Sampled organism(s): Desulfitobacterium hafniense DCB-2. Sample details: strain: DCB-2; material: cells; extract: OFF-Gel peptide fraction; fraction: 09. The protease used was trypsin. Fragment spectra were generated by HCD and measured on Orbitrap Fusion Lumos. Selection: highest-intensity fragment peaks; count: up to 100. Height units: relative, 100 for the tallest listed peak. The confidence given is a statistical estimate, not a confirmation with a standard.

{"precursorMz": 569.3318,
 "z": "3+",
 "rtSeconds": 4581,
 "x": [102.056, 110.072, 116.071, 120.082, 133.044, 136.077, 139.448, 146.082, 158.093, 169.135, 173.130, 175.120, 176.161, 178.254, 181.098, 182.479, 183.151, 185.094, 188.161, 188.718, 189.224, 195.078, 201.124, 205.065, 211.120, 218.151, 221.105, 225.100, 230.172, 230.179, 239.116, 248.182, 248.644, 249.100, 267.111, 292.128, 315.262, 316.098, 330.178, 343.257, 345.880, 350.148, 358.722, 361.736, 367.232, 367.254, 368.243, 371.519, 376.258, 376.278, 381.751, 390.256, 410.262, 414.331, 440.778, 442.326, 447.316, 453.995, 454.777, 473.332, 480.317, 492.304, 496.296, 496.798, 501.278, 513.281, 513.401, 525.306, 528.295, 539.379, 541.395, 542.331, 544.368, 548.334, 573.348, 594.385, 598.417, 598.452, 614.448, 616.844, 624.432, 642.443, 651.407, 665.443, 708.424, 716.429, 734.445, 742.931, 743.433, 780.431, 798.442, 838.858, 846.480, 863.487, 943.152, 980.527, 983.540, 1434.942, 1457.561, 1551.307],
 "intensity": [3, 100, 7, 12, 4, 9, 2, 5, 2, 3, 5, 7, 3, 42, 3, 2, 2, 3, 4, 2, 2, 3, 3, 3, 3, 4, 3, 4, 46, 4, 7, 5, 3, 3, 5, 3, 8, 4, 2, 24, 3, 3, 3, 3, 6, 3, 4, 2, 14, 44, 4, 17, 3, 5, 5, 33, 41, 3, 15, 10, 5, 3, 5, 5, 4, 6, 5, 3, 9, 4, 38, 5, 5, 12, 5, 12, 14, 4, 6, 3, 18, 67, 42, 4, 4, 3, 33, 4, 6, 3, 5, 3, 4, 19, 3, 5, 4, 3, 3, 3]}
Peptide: [+229.1629]-LVVTHEM[+15.9949]GFAK[+229.1629]
How sure: 0.99
Chemical formula: C72[13C]8H130N16[15N]2O20S
Precursor mass error: +5.7 ppm
Matched intensity: 65%
Bond coverage: 10 of 10
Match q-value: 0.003
Species: Desulfitobacterium hafniense
Measured neutral mass: 1704.974 Da
Termini: one end was not made by the enzyme
Order taken from the database: none
Marked peaks:
102.056 E immonium
110.072 H immonium
120.082 F immonium
173.130 internal VT-CO
201.124 internal VT
205.065 internal M[+15.9949]G
211.120 internal TH-CO
221.105 internal TH-H2O
230.172 intact tag
239.116 internal TH
249.100 internal HE-H2O
267.111 internal HE
315.262 a1
343.257 b1
376.278 y1
390.256 b5 2+
414.331 a2
442.326 b2
447.316 y2
454.777 b6 2+
513.401 a3
528.295 b7 2+
541.395 b3
594.385 y3
614.448 a4
624.432 b4-H2O
642.443 b4
651.407 y4
734.445 y5-CH4SO
798.442 y5
863.487 y6-CH4SO